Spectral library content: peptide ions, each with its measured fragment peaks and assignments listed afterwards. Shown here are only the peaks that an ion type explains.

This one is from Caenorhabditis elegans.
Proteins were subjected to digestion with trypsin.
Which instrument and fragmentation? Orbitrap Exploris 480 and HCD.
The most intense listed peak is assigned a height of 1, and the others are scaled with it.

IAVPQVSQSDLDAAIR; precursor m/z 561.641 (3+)
157.133 : 0.77 (a2)
175.119 : 0.34 (y1)
185.127 : 1.00 (b2)
226.116 : 0.86 (internal PQ)
284.195 : 0.18 (b3)
325.186 : 0.33 (internal VPQ)
359.238 : 0.26 (y3)
430.275 : 0.49 (y4)
509.305 : 0.35 (b5)
545.299 : 0.74 (y5)
608.376 : 0.24 (b6)
658.385 : 0.44 (y6)
691.358 : 0.18 (y13-H2O^2)
773.415 : 0.22 (y7)
860.445 : 0.64 (y8)
988.489 : 0.21 (y9)
1075.521 : 0.17 (y10)
Posterior probability: 99%

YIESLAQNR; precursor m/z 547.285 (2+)
136.075 : 0.72 (Y immonium)
173.128 : 0.04 (internal SL-CO)
175.118 : 0.06 (y1)
201.123 : 0.04 (internal SL)
249.158 : 0.89 (a2)
277.153 : 0.20 (b2)
417.217 : 0.06 (y3)
471.227 : 0.03 (y4-NH3)
488.256 : 0.20 (y4)
601.342 : 0.10 (y5)
688.371 : 0.39 (y6)
799.401 : 0.10 (y7-H2O)
817.411 : 1.00 (y7)
930.496 : 0.09 (y8)
Posterior probability: 99%

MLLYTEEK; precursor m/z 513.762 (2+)
129.102 : 0.11 (y1-H2O)
130.085 : 0.07 (y1-NH3)
136.075 : 1.00 (Y immonium)
147.112 : 0.12 (y1)
217.136 : 0.65 (a2)
245.130 : 0.22 (b2)
249.159 : 0.05 (internal LY-CO)
258.143 : 0.05 (y2-H2O)
276.155 : 0.07 (y2)
277.155 : 0.04 (internal LY)
387.191 : 0.02 (y3-H2O)
405.198 : 0.03 (y3)
506.238 : 0.15 (y4)
651.285 : 0.03 (y5-H2O)
669.304 : 0.22 (y5)
764.383 : 0.03 (y6-H2O)
782.388 : 0.38 (y6)
895.470 : 0.10 (y7)
Posterior probability: 99%